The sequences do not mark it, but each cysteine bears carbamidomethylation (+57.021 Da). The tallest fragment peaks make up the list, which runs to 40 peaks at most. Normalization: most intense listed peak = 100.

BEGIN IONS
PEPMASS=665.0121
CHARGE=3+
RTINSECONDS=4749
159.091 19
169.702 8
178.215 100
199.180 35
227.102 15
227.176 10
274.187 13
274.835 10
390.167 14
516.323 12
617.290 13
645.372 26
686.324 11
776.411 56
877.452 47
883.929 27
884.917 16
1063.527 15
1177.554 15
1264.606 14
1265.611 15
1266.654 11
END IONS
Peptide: ILPEYLSNWTMEK[+114.0429]VR (confidence 0.99)
Chemical formula: C90H141N23O26S; Share of listed intensity explained: 63%; Backbone bonds with an ion: 8 of 14; Order not shown by the fragments: P3-L6, S7-N8, V14-R15
Marked peaks:
imm W 159.09
a2 199.18
internal PE 227.10
b2 227.18
y2 274.19
internal PEY 390.17
y3 516.32
y4 645.37
y5 776.41
y6 877.45
y13++ 883.93
y7 1063.53
y9 1264.61
y9 iso1 1265.61

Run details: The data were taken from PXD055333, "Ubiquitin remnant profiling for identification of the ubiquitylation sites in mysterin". This one is from Homo sapiens. The enzyme used for digestion was trypsin. Which instrument and fragmentation? Orbitrap Fusion Lumos and HCD.